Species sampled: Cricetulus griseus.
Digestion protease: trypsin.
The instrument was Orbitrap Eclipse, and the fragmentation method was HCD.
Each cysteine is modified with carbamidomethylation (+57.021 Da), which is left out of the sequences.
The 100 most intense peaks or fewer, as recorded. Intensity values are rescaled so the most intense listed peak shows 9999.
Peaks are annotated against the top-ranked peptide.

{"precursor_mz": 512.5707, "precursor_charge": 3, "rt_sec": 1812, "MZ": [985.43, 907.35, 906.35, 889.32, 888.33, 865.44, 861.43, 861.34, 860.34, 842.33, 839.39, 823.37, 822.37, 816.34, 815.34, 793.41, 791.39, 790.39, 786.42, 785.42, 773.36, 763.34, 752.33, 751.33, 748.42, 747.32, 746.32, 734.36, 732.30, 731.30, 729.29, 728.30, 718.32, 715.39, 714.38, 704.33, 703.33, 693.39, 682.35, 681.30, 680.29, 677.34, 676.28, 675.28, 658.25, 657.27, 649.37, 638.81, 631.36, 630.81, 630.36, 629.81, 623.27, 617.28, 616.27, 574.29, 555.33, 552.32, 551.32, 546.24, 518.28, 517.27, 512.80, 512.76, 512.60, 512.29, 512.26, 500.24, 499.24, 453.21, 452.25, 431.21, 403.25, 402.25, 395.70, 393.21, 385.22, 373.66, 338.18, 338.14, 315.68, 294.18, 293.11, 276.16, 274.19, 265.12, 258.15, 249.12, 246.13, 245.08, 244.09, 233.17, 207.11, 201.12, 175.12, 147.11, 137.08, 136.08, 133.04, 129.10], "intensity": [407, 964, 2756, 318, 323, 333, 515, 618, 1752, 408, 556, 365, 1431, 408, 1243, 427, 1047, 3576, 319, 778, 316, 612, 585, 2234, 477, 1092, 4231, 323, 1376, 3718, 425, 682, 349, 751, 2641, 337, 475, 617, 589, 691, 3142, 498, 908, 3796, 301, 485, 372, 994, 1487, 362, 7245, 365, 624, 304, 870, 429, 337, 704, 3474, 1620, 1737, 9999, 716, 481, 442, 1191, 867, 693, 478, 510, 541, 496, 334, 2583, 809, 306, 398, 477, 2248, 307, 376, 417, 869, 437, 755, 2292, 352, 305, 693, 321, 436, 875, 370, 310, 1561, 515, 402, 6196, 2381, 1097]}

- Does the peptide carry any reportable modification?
  No.

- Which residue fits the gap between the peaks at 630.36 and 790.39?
  Gap 160.03: cysteine (C) with carbamidomethylation, residue mass 160.03.

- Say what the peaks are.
  y1+ +R 175.12 | y2+ +V 274.19 | y3+ +Q 402.25 | y4+ +D 517.27 | y5+ +I 630.36 | y5++ 315.68 | y6+ +C 790.39 | y6++ 395.70 | y7+ +A 861.43 | b4+ 431.21 | b5+ +D 546.24 | b6+ +E 675.28 | b6++ 338.14 | b7+ +A 746.32 | b7++ 373.66 | b8+ +C 906.35 | y3-NH3+ 385.22 | y4-NH3+ 500.24 | y6-NH3+ 773.36 | b6-H2O+ 657.27 | b6-NH3+ 658.25 | b7-H2O+ 728.30 | b7-NH3+ 729.29 | b8-H2O+ 888.33 | b8-NH3+ 889.32 | a7+ 718.32 | internal-DQ 244.09 | internal-DE 245.08 | C(cam) immonium 133.04 | y3+ isotope 403.25 | y4+ isotope 518.28 | y5+ isotope 631.36 | b6+ isotope 676.28 | b7+ isotope 747.32 | y6+ isotope 791.39 | b8+ isotope 907.35

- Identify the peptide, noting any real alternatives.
  - KGNMDEACIDQVR: secure, 99%

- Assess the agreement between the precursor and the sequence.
  m/z (calc) = 512.5695; error = +2.2 ppm.

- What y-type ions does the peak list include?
  y1, y2, y3, y4, y5, y6 and y7.

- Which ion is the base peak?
  Identity of m/z 517.27: y4+ - the last 4 residues (DQVR), charge 1+.